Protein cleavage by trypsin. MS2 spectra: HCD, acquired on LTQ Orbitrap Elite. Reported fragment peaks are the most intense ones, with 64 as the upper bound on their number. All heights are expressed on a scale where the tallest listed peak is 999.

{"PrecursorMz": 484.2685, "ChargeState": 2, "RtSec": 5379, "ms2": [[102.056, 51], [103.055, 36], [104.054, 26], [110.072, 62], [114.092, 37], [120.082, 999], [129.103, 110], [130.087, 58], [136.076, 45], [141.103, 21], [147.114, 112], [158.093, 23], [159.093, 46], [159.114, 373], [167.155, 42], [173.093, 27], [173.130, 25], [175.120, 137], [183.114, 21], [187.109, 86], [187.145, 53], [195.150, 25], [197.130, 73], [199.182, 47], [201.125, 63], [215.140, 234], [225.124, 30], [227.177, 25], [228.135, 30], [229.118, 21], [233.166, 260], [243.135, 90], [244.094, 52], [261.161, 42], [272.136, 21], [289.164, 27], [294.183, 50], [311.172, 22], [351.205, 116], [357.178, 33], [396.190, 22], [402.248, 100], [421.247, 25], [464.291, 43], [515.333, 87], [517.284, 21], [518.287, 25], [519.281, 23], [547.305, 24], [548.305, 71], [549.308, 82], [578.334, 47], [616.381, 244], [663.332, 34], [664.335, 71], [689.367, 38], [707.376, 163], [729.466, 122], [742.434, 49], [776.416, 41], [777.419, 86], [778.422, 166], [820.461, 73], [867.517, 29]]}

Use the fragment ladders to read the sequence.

Precursor at m/z 484.2685 and 2+, hence neutral mass 966.522 Da.

We read the y series from the C-terminus, starting from water plus a proton (19.018):
y1 147.114: +128.096 = K
y2 294.183: +147.069 = F
y3 351.205: +57.022 = G
y4 464.291: +113.086 = L/I
y5 578.334: +114.043 = N
y6 707.376: +129.042 = E
y7 820.461: +113.085 = L/I
Step from the last y ion to MH+: 147.07 = F

Answer: the peptide is FLENIGFK, with calculated mass 966.517 Da. The masses do not tell L from I, so that choice is not read from the ladders.

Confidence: secure
Peaks accounted for:
147.114,y1+ +K
294.183,y2+ +F
351.205,y3+ +G
464.291,y4+ +I
578.334,y5+ +N
707.376,y6+ +E
820.461,y7+ +L
261.161,b2+ +FL
129.103,y1-H2O+
130.087,y1-NH3+
689.367,y6-H2O+
233.166,a2+
357.178,internal LEN
102.056,imm. E
120.082,imm. F